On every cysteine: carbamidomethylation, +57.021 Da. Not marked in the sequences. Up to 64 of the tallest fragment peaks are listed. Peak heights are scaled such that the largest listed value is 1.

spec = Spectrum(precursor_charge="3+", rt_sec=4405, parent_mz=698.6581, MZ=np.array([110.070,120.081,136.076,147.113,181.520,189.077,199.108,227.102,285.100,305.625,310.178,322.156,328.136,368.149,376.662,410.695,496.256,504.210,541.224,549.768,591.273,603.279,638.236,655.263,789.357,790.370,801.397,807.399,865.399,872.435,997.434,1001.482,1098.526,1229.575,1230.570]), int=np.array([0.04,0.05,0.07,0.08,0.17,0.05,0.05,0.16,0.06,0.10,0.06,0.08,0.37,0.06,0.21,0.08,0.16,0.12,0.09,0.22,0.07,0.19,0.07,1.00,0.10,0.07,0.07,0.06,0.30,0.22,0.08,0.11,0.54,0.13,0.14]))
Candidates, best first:
- M[Oxidation]HQQNPLMPEYNVWYK, 0.99
Mods: oxidation on M1
Calculated monoisotopic mass: 2092.9499 Da
Precursor mass error: +1.2 ppm
Intensity explained: 85%
Protein match: Serine aminopeptidase S33 domain-containing protein (TGME49_286580, S8F5C0)
Residues: 351-366
Organism: Toxoplasma gondii
Interpreted peaks: 147.113 [y1 +K]; 310.178 [y2 +Y]; 496.256 [y3 +W]; 872.435 [y6 +YNV]; 1001.482 [y7 +E]; 1098.526 [y8 +P]; 549.768 [y8++]; 1229.575 [y9 +M]; 285.100 [b2 +M[Oxidation]H]; 541.224 [b4 +QQ]; 655.263 [b5 +N]; 328.136 [b5++]; 376.662 [b6++ +P]; 865.399 [b7 +L]; 638.236 [b5-NH3]; 368.149 [b6-NH3++]; 801.397 [b7-CH4SO]; 199.108 [internal PE-CO]; 227.102 [internal PE]; 504.210 [internal PEYN]; 603.279 [internal PEYNV]; 789.357 [internal PEYNVW]; 110.070 [immonium H]; 136.076 [immonium Y]; 1230.570 [y9 iso1]

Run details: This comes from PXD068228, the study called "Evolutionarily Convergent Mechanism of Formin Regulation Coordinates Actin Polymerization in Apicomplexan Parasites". Biological source: Toxoplasma gondii ME49. Experimental condition: strain: ME49; extract: in-gel tryptic digest. The protein sample was treated with trypsin for digestion. The experiment used Orbitrap Eclipse as its mass spectrometer.